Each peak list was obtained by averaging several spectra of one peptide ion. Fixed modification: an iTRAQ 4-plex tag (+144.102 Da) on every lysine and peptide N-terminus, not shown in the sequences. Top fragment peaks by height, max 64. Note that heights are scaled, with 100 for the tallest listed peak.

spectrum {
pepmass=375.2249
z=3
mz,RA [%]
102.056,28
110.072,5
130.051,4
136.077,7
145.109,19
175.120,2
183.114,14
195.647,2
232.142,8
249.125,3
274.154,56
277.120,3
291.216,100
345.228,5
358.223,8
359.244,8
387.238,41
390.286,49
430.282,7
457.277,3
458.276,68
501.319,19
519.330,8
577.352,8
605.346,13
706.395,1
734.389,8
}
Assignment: EIAFEVK (almost certain)
Formula: C47[13C]6H86N10[15N]2O14; Protein: Translationally-controlled tumor protein homolog (TCTP, Q8I3Z5); Position in protein: 31-37; Taxon: Plasmodium falciparum
Ion assignments: y1 291.216, y2 390.286, y2²⁺ 195.647, y3 519.330, b1 274.154, b2 387.238, b3 458.276, b4 605.346, b5 734.389, y3-H2O 501.319, a2 359.244, a3 430.282, a4 577.352, a5 706.395, int. FE-CO 249.125, int. FE 277.120, imm(E) 102.056, intact tag 145.109

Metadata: Sample species: Plasmodium falciparum. The fragments were produced by HCD.